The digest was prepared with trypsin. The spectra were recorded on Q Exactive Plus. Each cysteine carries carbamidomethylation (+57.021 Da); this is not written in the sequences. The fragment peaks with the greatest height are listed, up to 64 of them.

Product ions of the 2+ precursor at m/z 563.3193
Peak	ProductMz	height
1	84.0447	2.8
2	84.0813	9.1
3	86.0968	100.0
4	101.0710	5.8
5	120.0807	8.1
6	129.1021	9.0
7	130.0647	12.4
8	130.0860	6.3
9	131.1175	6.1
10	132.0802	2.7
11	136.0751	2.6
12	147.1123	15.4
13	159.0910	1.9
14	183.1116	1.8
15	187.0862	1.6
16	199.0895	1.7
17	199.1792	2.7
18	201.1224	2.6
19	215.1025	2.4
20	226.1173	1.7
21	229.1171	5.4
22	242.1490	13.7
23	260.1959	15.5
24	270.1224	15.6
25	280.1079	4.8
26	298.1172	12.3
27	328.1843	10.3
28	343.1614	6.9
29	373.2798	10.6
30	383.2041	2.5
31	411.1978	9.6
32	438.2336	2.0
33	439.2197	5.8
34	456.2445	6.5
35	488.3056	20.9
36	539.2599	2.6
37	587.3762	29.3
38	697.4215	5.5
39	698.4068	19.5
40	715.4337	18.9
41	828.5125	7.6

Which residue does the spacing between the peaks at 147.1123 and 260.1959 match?
Gap: 113.0836 | Match: leucine or isoleucine (L/I) | Residue mass: 113.0841

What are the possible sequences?
(pyro)-QWLQVDLLK
How sure: 99%

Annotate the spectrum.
[(84.04, "a1"), (84.08, "imm K-NH3"), (86.10, "imm L/I"), (101.07, "imm Q"), (129.10, "y1-H2O"), (130.09, "y1-NH3"), (147.11, "y1"), (159.09, "imm W"), (201.12, "int. DL-CO"), (215.10, "int. VD"), (229.12, "int. DL"), (242.15, "int. LQ"), (260.20, "y2"), (270.12, "a2"), (280.11, "b2-H2O"), (298.12, "b2"), (328.18, "int. VDL"), (343.16, "int. QVD"), (373.28, "y3"), (383.20, "a3"), (411.20, "b3"), (456.24, "int. LQVD"), (488.31, "y4"), (539.26, "b4"), (587.38, "y5"), (697.42, "y6-H2O"), (698.41, "y6-NH3"), (715.43, "y6"), (828.51, "y7")]

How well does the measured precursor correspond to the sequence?
Expected m/z 563.3188; deviation +0.9 ppm.